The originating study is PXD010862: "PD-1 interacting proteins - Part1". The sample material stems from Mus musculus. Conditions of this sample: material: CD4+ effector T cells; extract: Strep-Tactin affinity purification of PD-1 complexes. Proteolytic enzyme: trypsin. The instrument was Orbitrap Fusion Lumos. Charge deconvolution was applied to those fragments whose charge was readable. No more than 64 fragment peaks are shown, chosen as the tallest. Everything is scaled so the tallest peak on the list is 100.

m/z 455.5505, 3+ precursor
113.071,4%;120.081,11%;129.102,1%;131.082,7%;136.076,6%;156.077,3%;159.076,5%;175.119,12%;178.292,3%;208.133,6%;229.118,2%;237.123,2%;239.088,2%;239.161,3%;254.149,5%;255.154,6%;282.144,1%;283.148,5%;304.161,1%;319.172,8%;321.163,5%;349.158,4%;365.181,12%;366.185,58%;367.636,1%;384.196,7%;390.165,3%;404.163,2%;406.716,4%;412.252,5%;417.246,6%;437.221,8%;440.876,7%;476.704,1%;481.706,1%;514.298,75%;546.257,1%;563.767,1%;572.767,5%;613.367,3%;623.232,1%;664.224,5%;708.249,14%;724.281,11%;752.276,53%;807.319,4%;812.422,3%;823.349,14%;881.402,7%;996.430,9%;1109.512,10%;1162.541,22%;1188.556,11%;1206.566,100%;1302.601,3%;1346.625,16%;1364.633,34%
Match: GTPLDTEVPLER and a calcium ion in place of two protons (+37.947 Da), position not fixed by the fragments (prob. 0.90)
Ion assignments: {"131.082": "a2", "159.076": "b2", "175.119": "y1", "229.118": "internal LD", "304.161": "y2", "417.246": "y3", "514.298": "y4", "546.257": "y9-H2O^2", "613.367": "y5", "724.281": "a7", "752.276": "b7", "881.402": "y7", "996.430": "y8", "1109.512": "y9", "1188.556": "y10-H2O", "1206.566": "y10", "1364.633": "precursor"}